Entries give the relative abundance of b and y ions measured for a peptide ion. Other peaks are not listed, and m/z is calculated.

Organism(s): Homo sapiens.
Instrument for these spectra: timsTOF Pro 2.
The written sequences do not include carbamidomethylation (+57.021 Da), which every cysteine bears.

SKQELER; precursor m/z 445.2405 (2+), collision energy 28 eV
344.193	100	b3
417.246	19	y3
473.235	23	b4
546.288	64	y4
586.320	51	b5
674.347	83	y5
715.362	21	b6

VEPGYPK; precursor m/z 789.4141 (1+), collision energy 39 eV
244.166	25	y2
383.193	15	b4
407.229	25	y3
464.250	8	y4
546.256	45	b5
561.303	100	y5
690.346	14	y6

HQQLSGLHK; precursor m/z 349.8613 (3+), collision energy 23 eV
266.125	54	b2
284.172	100	y2
394.183	54	b3
454.277	53	y4
541.309	68	y5

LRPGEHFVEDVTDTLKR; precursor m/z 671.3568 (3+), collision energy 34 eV
270.192	68	b2
345.688	100	b6(2+)
416.298	38	y3
419.222	30	b7(2+)
468.756	13	b8(2+)
474.261	18	y8(2+)
517.346	32	y4
533.277	55	b9(2+)
553.309	36	b5
588.317	29	y10(2+)
590.791	62	b10(2+)
632.373	50	y5
640.325	34	b11(2+)
690.368	37	b6
733.420	43	y6
798.886	22	b14(2+)
832.489	14	y7
837.437	23	b7
871.939	15	y15(2+)
936.505	7	b8
947.516	22	y8
1076.558	34	y9
1175.627	41	y10
1180.575	15	b10
1322.695	28	y11
1596.765	7	b14

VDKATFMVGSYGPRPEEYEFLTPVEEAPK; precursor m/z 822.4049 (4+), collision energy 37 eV
244.166	30	y2
315.203	13	y3
343.198	52	b3
385.208	100	y7(2+)
414.235	32	b4
435.732	61	y8(2+)
444.245	26	y4
475.244	15	b9(2+)
515.282	16	b5
573.288	33	y5
600.292	12	b11(2+)
628.803	19	b12(2+)
662.351	5	b6
672.356	66	y6
755.380	19	b14(2+)
769.409	83	y7
793.391	28	b7
870.457	27	y8
892.460	7	b8
932.949	22	b17(2+)
949.481	13	b9
983.541	22	y9
1014.480	13	b18(2+)
1016.007	13	y17(2+)
1079.001	32	b19(2+)
1130.609	27	y10
1152.536	46	b20(2+)
1209.078	6	b21(2+)
1259.602	5	b22(2+)

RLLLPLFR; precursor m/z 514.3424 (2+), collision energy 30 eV
496.361	100	b4
532.324	44	y4
645.408	27	y5
706.497	70	b6
758.492	28	y6
853.566	22	b7
871.576	85	y7

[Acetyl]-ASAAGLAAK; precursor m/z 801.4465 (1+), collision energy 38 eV
343.161	73	b4
400.183	100	b5
402.271	60	y4
513.267	69	b6
601.367	81	y7
655.341	41	b8

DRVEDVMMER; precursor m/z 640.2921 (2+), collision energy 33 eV
175.119	4	y1
272.135	17	b2
304.162	46	y2
371.204	12	b3
435.202	8	y3
500.246	11	b4
566.242	10	y4
615.273	100	b5
665.311	36	y5
714.342	22	b6
780.338	19	y6
845.382	16	b7
909.380	32	y7
976.423	14	b8
1008.449	15	y8
1105.465	25	b9

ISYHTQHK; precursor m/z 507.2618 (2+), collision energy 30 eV
284.172	44	y2
412.230	85	y3
501.246	36	b4
513.278	100	y4
602.293	28	b5
650.337	53	y5
730.352	36	b6
813.400	60	y6
867.411	78	b7
900.432	50	y7

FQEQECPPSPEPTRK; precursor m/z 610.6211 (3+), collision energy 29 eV
276.134	46	b2
364.208	30	y6(2+)
501.314	72	y4
504.777	32	y9(2+)
533.235	36	b4
584.793	46	y10(2+)
630.357	23	y5
662.278	20	b5
713.343	12	y12(2+)
727.410	82	y6
777.865	71	y13(2+)
822.309	100	b6
911.495	78	y8
1008.547	9	y9
1168.578	25	y10

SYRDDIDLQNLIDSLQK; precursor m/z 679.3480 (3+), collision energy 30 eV
275.171	32	y2
375.674	36	b6(2+)
388.255	32	y3
407.204	7	b3
433.188	42	b7(2+)
465.766	15	y8(2+)
475.287	39	y4
489.730	42	b8(2+)
529.796	26	y9(2+)
553.759	70	b9(2+)
590.314	77	y5
610.781	40	b10(2+)
637.258	17	b5
667.323	27	b11(2+)
703.398	100	y6
750.342	24	b6
816.483	43	y7
865.369	85	b7
930.525	23	y8
978.453	38	b8
1058.584	18	y9
1106.511	38	b9
1220.554	43	b10
1446.722	22	b12

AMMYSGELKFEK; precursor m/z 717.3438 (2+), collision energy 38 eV
203.085	8	b2
276.155	36	y2
334.125	46	b3
423.224	59	y3
497.189	4	b4
551.319	36	y4
584.221	14	b5
664.403	16	y5
770.285	9	b7
793.445	18	y6
850.467	26	y7
883.369	5	b8
937.499	66	y8
1100.562	100	y9
1231.603	26	y10
1362.643	13	y11

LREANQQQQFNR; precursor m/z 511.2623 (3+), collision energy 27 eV
289.162	58	y2
292.661	34	b5(2+)
356.690	42	b6(2+)
399.235	16	b3
436.230	29	y3
470.272	43	b4
474.736	15	y7(2+)
564.289	100	y4
567.276	16	y9(2+)
584.315	73	b5
692.347	66	y5
712.374	35	b6
820.406	20	y6
840.432	46	b7